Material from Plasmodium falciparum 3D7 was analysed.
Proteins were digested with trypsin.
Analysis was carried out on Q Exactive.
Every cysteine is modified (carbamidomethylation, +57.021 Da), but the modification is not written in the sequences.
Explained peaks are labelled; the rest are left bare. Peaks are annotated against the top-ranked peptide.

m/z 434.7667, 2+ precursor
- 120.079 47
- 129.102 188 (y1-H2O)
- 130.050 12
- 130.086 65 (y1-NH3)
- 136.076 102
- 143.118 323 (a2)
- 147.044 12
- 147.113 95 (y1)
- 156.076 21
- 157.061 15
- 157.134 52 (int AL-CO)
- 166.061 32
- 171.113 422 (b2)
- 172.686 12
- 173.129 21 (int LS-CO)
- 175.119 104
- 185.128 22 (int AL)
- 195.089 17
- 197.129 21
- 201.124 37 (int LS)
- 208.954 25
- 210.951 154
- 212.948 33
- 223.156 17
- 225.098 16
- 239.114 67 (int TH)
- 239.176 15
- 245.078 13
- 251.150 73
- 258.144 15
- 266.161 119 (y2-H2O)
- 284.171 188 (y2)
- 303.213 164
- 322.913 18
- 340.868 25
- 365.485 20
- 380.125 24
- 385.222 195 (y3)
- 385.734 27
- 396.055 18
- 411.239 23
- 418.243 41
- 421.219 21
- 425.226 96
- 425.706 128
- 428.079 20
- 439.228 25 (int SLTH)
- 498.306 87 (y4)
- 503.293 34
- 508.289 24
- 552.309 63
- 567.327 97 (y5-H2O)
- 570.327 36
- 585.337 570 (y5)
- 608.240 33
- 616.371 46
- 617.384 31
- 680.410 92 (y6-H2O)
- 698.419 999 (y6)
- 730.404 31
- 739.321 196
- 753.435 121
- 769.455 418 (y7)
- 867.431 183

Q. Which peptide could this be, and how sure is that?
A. VALSLTHK
How sure: high, 99%

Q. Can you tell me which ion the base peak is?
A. The ion observed at m/z 698.419 is y6. It represents the last 6 residues (LSLTHK), charge 1+.

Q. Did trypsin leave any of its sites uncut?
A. The peptide contains none.